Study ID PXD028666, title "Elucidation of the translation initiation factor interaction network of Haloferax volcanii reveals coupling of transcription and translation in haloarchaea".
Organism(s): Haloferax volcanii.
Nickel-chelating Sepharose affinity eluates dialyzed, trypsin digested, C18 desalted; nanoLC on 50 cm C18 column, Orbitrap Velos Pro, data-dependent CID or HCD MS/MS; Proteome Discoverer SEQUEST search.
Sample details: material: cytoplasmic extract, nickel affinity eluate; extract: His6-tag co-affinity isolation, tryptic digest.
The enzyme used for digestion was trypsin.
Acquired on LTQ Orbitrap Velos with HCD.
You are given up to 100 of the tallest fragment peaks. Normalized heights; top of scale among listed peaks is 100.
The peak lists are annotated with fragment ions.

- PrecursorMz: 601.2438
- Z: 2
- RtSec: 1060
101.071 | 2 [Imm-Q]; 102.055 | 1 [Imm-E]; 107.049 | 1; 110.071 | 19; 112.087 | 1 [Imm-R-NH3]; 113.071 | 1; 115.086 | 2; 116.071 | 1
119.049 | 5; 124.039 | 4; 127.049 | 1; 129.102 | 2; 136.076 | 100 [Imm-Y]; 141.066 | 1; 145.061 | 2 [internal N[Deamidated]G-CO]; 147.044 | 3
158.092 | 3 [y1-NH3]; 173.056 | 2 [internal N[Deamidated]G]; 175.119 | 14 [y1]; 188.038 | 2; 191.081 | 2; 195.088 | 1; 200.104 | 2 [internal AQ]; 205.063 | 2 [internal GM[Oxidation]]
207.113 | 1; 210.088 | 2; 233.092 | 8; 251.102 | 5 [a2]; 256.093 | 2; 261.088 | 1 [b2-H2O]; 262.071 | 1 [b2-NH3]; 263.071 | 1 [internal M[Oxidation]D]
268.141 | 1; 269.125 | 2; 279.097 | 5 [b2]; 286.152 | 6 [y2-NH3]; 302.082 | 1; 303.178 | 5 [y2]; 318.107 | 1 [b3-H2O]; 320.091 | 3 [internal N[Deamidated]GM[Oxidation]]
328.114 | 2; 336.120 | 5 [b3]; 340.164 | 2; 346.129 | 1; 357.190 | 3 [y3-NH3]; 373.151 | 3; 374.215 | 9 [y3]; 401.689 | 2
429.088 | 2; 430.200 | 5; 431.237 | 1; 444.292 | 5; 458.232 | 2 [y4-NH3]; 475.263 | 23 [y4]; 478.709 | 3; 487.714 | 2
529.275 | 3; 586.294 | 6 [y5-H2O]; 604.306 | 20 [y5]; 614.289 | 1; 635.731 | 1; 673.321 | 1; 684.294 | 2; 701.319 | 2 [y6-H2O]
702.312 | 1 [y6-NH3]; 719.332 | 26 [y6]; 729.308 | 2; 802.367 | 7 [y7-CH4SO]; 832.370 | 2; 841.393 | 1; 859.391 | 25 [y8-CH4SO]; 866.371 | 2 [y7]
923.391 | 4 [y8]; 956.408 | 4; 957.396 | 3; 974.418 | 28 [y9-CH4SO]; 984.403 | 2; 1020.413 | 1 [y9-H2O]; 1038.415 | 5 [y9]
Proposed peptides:
1. YN[Deamidated]GM[Oxidation]DETAQR (confident)
Molecular formula: C47H72N14O21S
Calculated mass: 1200.4717 Da
Cleavages seen: 9 of 9
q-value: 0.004
Neutral mass: 1200.473 Da
Order taken from the database: none